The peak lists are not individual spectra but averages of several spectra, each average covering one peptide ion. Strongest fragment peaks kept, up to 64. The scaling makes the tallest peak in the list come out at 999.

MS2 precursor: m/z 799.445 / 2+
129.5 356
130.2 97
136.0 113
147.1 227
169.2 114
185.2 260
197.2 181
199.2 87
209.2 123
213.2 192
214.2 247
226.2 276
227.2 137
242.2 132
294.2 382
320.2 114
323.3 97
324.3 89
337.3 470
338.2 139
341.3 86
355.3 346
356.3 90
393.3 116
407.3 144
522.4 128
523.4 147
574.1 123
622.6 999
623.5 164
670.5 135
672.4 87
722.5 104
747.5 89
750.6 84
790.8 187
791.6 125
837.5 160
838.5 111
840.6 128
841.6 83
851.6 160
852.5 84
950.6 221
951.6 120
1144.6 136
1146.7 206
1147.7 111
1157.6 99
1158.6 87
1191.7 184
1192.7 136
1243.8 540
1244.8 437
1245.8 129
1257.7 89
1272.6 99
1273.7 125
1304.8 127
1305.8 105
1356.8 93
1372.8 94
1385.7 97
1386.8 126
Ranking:
- KPEPPVVTLDDLFK, 99%
Modifications: none; Molecular formula: C75H120N16O22; Calculated monoisotopic mass: 1596.8763 Da; Share of listed intensity explained: 57%; Backbone bonds with an ion: 10 of 13; Residues the ladder does not order: K1-P2, P5-V6, L9-D10
Fragment assignments: y11(2+) (622.6) | y11 (1243.8) | b3-H2O (337.3) | y11 13C (1244.8) | y2 (294.2) | b3 (355.3) | b2 (226.2) | y1 (147.1) | y8 (950.6) | y10 (1146.7) | parent-H2O(2+) (790.8) | b11 (1191.7) | y7 (851.6) | y3 (407.3) | b11 13C (1192.7) | y4 (522.4) | b12 (1304.8) | b2-NH3 (209.2) | y10(2+) (574.1) | y8 13C (951.6) | y10 13C (1147.7) | b12 13C (1305.8) | y1-NH3 (130.2) | y12 (1372.8) | b3 13C (356.3) | b7 (747.5) | y6 (750.6) | y7 13C (852.5)

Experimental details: The origin of the sample is Zea mays. Spectra were acquired by HCD fragmentation. MS2 resolution: low (0.5 m/z tolerance).